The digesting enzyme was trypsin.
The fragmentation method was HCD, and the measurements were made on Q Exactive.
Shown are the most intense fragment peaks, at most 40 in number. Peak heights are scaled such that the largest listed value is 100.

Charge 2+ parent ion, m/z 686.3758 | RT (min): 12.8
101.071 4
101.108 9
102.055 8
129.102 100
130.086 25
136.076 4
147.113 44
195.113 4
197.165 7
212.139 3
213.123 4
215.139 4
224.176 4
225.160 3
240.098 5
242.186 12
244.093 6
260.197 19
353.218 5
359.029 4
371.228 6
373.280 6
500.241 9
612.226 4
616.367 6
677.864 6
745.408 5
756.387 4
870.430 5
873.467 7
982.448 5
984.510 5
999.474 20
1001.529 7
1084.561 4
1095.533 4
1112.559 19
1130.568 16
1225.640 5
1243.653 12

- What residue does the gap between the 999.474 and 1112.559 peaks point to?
  Measured gap 113.085 versus residue mass 113.084: a match to leucine or isoleucine (L/I).

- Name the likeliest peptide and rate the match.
  KLEQQENELIK (99%)

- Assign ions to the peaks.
  - 101.071: immonium Q
- 101.108: a1
- 102.055: immonium E
- 129.102: y1-18
- 130.086: y1-17
- 147.113: y1
- 224.176: b2-18
- 225.160: b2-17
- 242.186: b2
- 244.093: internal EN
- 260.197: y2
- 353.218: b3-18
- 371.228: b3
- 373.280: y3
- 500.241: b8^2
- 616.367: y5
- 677.864: p-17^2
- 745.408: y6
- 756.387: b6
- 870.430: b7
- 873.467: y7
- 982.448: b8-17
- 999.474: b8
- 1001.529: y8
- 1084.561: a9
- 1095.533: b9-17
- 1112.559: b9
- 1130.568: y9
- 1225.640: b10
- 1243.653: y10